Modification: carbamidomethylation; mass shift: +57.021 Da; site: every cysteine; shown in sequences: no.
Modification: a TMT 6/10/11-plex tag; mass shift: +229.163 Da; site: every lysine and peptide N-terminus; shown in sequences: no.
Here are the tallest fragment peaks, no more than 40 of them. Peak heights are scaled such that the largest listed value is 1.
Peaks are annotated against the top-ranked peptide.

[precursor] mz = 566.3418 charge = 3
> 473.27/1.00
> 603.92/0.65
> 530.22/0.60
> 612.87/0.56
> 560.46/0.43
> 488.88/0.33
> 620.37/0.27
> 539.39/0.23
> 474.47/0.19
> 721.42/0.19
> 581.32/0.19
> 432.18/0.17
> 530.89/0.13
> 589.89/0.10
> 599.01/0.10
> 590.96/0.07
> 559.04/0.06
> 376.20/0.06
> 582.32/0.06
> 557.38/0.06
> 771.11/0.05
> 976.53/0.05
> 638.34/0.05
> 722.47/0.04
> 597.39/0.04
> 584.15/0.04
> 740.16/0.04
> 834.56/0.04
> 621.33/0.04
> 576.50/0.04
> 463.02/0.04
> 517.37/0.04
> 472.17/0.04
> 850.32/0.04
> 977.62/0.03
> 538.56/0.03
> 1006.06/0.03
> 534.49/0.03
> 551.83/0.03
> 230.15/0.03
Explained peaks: 376.20 [y1]; 432.18 [b6++]; 473.27 [y2]; 488.88 [b7++]; 530.22 [y7++]; 539.39 [b8++]; 559.04 [y8++]; 560.46 [precursor-H2O+++]; 581.32 [b3]; 582.32 [b3 isotope]; 603.92 [b9-H2O++]; 612.87 [b9++]; 620.37 [y3]; 621.33 [y3 isotope]; 638.34 [b4]; 721.42 [y4]; 722.47 [y4 isotope]; 834.56 [y5]; 976.53 [b7]; 977.62 [b7 isotope]
Leading candidate: TIHGPQLTFPK
ID confidence: 99%
Mods: only the fixed ones | Molecular formula: C74[13C]8H131N17[15N]2O19 | Intensity explained: 81% | Cleavages seen: 7 of 10 | Protein match: Tensin-2 (TNS2, Q63HR2) | Organism: Homo sapiens | Order not shown by the fragments: T1-H3, P5-Q6

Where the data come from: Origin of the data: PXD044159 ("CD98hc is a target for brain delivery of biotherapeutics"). Species of origin: Homo sapiens. Proteolytic enzyme: trypsin. Note that the data were acquired on Orbitrap Fusion with CID fragmentation. Fragments were measured at unit resolution, so match them within 0.5 m/z.